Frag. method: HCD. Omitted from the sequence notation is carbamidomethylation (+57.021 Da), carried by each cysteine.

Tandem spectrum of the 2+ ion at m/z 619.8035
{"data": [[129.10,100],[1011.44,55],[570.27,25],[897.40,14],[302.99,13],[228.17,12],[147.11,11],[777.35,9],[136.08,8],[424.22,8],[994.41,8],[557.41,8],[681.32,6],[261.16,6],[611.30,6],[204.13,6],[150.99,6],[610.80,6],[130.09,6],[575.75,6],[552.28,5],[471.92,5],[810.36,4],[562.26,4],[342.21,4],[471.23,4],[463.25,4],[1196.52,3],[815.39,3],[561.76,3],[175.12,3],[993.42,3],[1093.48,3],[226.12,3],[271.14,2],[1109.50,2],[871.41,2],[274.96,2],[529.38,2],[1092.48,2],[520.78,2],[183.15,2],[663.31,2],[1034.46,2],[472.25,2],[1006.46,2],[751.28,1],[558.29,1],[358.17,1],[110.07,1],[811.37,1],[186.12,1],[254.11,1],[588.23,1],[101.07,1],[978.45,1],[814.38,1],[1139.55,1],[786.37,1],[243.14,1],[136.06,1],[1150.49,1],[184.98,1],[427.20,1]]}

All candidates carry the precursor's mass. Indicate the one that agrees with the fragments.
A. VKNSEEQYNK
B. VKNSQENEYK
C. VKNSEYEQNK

The answer is A.

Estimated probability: 0.99
Ions assigned: [(101.07, "imm(Q)"), (129.10, "y1-H2O"), (130.09, "y1-NH3"), (136.08, "imm(Y)"), (147.11, "y1"), (228.17, "b2"), (243.14, "y2-H2O"), (261.16, "y2"), (342.21, "b3"), (424.22, "y3"), (552.28, "y4"), (558.29, "b5"), (561.76, "y9-NH3^2+"), (562.26, "y9-NH3^2+ isotope"), (570.27, "y9^2+"), (610.80, "prec-H2O^2+"), (611.30, "prec-NH3^2+"), (663.31, "y5-H2O"), (681.32, "y5"), (810.36, "y6"), (815.39, "b7"), (897.40, "y7"), (978.45, "b8"), (993.42, "y8-H2O"), (994.41, "y8-NH3"), (1011.44, "y8"), (1092.48, "b9"), (1139.55, "y9")]